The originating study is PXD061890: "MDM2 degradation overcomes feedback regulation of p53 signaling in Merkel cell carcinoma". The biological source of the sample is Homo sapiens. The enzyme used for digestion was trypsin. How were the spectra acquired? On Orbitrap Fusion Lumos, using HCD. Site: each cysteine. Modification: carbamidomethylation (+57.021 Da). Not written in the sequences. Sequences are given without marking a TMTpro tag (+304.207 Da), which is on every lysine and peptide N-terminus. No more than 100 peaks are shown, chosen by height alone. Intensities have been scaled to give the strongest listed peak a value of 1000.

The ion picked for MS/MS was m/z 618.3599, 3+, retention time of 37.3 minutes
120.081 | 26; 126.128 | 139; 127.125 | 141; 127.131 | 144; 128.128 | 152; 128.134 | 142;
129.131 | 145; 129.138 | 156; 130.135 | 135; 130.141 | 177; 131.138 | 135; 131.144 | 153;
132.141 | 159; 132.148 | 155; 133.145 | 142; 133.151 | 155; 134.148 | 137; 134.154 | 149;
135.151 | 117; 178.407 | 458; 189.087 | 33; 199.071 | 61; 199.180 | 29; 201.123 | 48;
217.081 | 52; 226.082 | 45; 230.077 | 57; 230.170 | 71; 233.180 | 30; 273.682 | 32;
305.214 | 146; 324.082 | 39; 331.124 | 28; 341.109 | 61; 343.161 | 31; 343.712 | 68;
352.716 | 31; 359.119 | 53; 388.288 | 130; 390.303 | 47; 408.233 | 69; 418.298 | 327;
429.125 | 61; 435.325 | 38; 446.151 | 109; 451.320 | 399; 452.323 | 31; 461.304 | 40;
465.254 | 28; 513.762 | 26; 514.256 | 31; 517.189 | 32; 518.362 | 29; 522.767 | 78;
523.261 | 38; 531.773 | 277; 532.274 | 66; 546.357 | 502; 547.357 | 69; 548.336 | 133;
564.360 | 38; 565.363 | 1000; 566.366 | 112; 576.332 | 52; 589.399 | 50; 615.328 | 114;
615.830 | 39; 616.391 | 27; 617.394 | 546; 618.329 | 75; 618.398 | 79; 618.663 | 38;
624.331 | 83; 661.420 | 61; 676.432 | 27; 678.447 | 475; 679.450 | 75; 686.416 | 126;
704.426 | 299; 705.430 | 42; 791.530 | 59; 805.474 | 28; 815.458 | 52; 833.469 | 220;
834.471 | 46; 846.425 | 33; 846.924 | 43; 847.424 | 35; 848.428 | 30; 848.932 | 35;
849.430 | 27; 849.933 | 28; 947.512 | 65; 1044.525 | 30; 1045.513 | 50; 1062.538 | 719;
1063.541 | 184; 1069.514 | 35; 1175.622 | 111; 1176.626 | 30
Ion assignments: y2 (565.363), b7 (1062.538), b2 (546.357), y3 (678.447), y1 (451.320), b1 (418.298), b4 (704.426), b5 (833.469), b7+i (1063.541), reporter ion (130.141), reporter ion (132.141), reporter ion (129.138), reporter ion (132.148), reporter ion (133.151), reporter ion (131.144), reporter ion (128.128), reporter ion (134.154), tag ion (305.214), reporter ion (129.131), reporter ion (127.131), reporter ion (133.145), reporter ion (128.134), reporter ion (127.125), reporter ion (126.128), reporter ion (134.148), reporter ion (130.135), reporter ion (131.138), y2-NH3 (548.336), b4-H2O (686.416), reporter ion (135.151), y2+i (566.366), b8 (1175.622), int SEND (446.151), y3+i (679.450), b2+i (547.357), b6 (947.512), int END-H2O (341.109), y3-NH3 (661.420), int SE-H2O (199.071), y4 (791.530), int ND (230.077), int END (359.119), b5-H2O (815.458), int SE (217.081), b7-NH3 (1045.513), a3 (589.399), a1 (390.303), b5+i (834.471), b4+i (705.430), int SE-CO (189.087), int NDL (343.161), y1+i (452.323), b7-H2O (1044.525), b8+i (1176.626), a2 (518.362), a5 (805.474), int SEN (331.124), a4 (676.432)
Rank 1: LQASENDLLNK
Confidence: 99%
Modified residues: only the fixed ones
Molecular formula: C68[13C]14H139N17[15N]4O26
Mass error: +1.5 ppm
Share of listed intensity explained: 73%
Protein: TBC1 domain family member 1 (TBC1D1, Q86TI0)
Protein positions: 744-754
Species: Homo sapiens